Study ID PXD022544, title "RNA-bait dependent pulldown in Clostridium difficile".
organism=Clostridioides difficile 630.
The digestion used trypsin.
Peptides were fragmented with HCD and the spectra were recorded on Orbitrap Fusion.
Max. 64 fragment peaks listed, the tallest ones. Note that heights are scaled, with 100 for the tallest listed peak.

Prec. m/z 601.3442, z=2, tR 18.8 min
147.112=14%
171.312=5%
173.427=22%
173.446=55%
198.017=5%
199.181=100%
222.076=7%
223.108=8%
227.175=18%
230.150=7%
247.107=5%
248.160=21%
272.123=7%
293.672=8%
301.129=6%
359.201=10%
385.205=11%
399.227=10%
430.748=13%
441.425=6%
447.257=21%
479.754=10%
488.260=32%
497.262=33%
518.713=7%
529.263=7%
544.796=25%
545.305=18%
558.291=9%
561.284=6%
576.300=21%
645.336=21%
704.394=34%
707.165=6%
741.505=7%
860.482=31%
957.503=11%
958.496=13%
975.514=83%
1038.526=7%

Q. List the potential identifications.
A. IIN(+0.98)GVKEAQTK - 99%

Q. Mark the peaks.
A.
147.112 → y_1
199.181 → a_2
227.175 → b_2
230.150 → y_2-H2O
248.160 → y_2
272.123 → internal-N(+0.98)GV
399.227 → b_4
430.748 → y_8++
447.257 → y_4
488.260 → y_9++
544.796 → y_10++
558.291 → y_5-H2O
576.300 → y_5
704.394 → y_6
860.482 → y_8
957.503 → y_9-H2O
958.496 → y_9-NH3
975.514 → y_9

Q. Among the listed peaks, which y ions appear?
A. y1, y2, y4, y5, y6, y8, y9 and y10.

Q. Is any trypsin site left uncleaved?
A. 1; cleavage was missed after K6.